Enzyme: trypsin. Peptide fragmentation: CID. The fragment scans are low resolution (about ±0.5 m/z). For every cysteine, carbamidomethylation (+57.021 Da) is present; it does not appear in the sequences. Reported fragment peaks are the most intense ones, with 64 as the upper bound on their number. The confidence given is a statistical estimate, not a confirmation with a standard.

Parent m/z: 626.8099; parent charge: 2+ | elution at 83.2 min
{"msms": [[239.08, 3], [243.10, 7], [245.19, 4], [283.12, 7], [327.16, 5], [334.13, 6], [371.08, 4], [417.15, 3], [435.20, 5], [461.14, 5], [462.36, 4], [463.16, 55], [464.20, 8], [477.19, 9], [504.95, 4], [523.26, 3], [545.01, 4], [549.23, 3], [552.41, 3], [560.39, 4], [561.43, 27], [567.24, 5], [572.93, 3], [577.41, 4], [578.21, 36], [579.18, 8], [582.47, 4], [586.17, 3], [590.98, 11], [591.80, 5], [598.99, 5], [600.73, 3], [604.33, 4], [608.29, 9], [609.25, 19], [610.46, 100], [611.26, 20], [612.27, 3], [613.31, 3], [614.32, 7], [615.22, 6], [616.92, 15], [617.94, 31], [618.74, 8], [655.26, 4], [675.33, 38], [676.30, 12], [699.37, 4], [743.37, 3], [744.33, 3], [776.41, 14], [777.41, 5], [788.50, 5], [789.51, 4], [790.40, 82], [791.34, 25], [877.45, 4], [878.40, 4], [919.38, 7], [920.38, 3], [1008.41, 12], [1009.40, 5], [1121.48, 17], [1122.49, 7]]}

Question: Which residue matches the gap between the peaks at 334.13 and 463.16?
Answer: Observed 129.03, residue mass 129.04, matched to glutamate (E).

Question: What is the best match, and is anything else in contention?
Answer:
* GYLEDPTTMLL | secure, 99%

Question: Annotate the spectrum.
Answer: 245.19 (y2), 334.13 (b3), 435.20 (a4), 463.16 (b4), 464.20 (b4 isotope), 477.19 (y4), 578.21 (y5 or b5), 617.94 (p-H2O^2+), 675.33 (y6), 676.30 (y6 isotope), 776.41 (b7), 777.41 (b7 isotope), 790.40 (y7), 791.34 (y7 isotope), 877.45 (b8), 919.38 (y8), 920.38 (y8 isotope), 1008.41 (b9), 1009.40 (b9 isotope), 1121.48 (b10), 1122.49 (b10 isotope)

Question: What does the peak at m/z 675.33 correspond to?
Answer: Peak at m/z 675.33, assigned y6: the last 6 residues (PTTMLL), charge 1+.

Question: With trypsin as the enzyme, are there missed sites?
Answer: Missed sites: 0.

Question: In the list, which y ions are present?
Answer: y2, y4, y6, y7 and y8.